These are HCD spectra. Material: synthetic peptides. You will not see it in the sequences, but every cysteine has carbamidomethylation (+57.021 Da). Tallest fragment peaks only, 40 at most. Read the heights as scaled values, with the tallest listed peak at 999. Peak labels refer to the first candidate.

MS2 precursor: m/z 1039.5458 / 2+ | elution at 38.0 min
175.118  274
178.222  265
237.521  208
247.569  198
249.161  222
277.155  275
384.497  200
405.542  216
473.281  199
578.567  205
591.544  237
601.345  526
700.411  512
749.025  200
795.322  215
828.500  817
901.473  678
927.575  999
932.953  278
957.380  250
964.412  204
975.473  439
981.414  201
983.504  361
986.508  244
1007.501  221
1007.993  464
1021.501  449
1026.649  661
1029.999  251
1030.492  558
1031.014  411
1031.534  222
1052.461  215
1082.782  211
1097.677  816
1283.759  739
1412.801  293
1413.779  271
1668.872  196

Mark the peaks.
- y1 +R, 175.118
- y4 +AQV, 473.281
- y5 +Q, 601.345
- y6 +V, 700.411
- y7 +K, 828.500
- y8 +V, 927.575
- y9 +V, 1026.649
- y10 +A, 1097.677
- y11 +W, 1283.759
- y12 +E, 1412.801
- y15 2+ +TCQ, 901.473
- b2 +LY, 277.155
- b7, 981.414
- b8 +A, 1052.461
- a2, 249.161

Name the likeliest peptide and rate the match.
LYTCQEWAVVKVQAQVR
Confidence: 0.99

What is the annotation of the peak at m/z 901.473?
The annotation at m/z 901.473 is y15 2+, which stands for the last 15 residues (TCQEWAVVKVQAQVR), charge 2+.

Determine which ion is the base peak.
What appears at m/z 927.575 is y8, namely the last 8 residues (VKVQAQVR), charge 1+.

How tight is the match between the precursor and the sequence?
By calculation the m/z is 1039.5462, which means an error of -0.4 ppm.

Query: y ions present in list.
y1, y4, y5, y6, y7, y8, y9, y10, y11, y12 and y15.